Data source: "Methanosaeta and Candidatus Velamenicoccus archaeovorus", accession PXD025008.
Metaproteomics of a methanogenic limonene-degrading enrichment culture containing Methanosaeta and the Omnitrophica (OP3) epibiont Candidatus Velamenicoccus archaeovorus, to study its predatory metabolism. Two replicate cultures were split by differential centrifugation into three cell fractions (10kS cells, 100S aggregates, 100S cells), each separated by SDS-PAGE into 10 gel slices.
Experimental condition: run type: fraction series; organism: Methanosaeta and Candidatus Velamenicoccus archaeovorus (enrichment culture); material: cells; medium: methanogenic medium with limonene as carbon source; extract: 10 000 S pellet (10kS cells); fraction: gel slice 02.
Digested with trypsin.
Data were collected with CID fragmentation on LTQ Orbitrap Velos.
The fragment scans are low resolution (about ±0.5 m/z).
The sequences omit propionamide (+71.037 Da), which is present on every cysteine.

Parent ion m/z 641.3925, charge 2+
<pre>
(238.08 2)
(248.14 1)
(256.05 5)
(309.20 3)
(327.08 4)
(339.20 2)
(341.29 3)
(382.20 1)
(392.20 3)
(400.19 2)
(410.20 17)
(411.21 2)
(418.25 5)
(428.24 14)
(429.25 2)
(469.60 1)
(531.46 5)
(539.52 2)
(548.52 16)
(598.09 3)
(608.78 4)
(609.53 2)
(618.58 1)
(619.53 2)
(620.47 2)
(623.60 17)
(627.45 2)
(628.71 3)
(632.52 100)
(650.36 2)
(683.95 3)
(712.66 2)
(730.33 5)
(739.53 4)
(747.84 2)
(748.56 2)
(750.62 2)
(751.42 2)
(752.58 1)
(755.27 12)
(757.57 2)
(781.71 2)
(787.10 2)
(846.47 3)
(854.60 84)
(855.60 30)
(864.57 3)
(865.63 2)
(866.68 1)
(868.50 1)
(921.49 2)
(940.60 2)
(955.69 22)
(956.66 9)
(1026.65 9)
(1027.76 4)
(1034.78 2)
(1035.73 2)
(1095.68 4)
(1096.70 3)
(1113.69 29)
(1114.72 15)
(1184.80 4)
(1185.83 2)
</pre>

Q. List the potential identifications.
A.
- PASATPLLLGITK, 0.99

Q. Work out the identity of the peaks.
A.
* 238.08 = b(3)-H2O
* 248.14 = y(2)
* 256.05 = b(3)
* 309.20 = b(4)-H2O
* 327.08 = b(4)
* 410.20 = b(5)-H2O
* 411.21 = b(5)-H2O iso1
* 418.25 = y(4)
* 428.24 = b(5)
* 429.25 = b(5) iso1
* 531.46 = y(5)
* 548.52 = y(11)-H2O++
* 632.52 = prec-H2O++
* 739.53 = y(7)-H2O
* 751.42 = b(8)
* 752.58 = b(8) iso1
* 757.57 = y(7)
* 846.47 = b(9)-H2O
* 854.60 = y(8)
* 855.60 = y(8) iso1
* 864.57 = b(9)
* 865.63 = b(9) iso1
* 955.69 = y(9)
* 956.66 = y(9) iso1
* 1026.65 = y(10)
* 1027.76 = y(10) iso1
* 1034.78 = b(11)
* 1035.73 = b(11) iso1
* 1095.68 = y(11)-H2O
* 1113.69 = y(11)
* 1114.72 = y(11) iso1
* 1184.80 = y(12)
* 1185.83 = y(12) iso1

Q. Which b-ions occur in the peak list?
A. b3, b4, b5, b8, b9 and b11.

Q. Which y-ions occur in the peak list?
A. y2, y4, y5, y7, y8, y9, y10, y11 and y12.